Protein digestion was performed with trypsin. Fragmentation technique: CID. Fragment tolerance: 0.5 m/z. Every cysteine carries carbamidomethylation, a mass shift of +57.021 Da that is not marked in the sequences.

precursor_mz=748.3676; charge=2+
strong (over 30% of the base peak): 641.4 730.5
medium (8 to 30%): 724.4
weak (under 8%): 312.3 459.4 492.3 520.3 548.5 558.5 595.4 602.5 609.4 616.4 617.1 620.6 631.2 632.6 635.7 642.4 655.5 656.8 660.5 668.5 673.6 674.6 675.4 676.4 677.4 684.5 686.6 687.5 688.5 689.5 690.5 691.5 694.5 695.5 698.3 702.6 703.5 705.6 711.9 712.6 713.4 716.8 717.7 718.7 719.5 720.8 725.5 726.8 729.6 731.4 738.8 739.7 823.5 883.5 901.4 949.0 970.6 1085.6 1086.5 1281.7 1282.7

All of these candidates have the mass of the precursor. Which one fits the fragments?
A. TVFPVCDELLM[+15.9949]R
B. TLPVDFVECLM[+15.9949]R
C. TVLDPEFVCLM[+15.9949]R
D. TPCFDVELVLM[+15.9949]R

Which one? B, TLPVDFVECLM[+15.9949]R. Matching the b and y ions to the spectrum gives 3 for A, 11 for B, 6 for C and 2 for D.

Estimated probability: 0.99
Peak labels:
595.4 → y4
724.4 → y5 +E
823.5 → y6 +V
970.6 → y7 +F
1085.6 → y8 +D
1281.7 → y10 +PV
641.4 → y10++
655.5 → b6-H2O
725.5 → y5 isotope
1086.5 → y8 isotope
1282.7 → y10 isotope